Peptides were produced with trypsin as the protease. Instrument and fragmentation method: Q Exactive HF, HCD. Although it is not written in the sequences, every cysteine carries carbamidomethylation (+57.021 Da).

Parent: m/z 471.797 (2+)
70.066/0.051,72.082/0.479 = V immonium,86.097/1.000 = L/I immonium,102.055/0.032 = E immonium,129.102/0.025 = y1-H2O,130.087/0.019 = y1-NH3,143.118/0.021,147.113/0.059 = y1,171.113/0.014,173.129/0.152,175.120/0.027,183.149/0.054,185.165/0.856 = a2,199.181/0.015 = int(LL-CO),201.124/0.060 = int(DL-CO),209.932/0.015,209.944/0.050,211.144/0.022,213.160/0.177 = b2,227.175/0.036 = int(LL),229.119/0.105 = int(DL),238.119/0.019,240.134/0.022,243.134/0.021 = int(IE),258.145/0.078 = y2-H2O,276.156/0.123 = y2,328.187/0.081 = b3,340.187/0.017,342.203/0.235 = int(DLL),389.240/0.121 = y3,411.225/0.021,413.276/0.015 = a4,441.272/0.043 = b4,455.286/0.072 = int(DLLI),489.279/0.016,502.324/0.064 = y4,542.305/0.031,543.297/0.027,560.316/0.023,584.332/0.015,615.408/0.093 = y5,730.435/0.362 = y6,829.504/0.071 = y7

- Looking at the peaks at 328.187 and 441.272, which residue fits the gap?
  Gap of 113.085 observed, consistent with residue mass 113.084 for leucine or isoleucine (L/I).

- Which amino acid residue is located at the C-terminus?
  Lysine, K.

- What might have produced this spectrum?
  #1 LVDLLIEK, confident

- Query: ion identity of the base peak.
  The peak at m/z 86.097 is L/I immonium: the immonium ion of leucine or isoleucine.

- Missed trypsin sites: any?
  None were missed.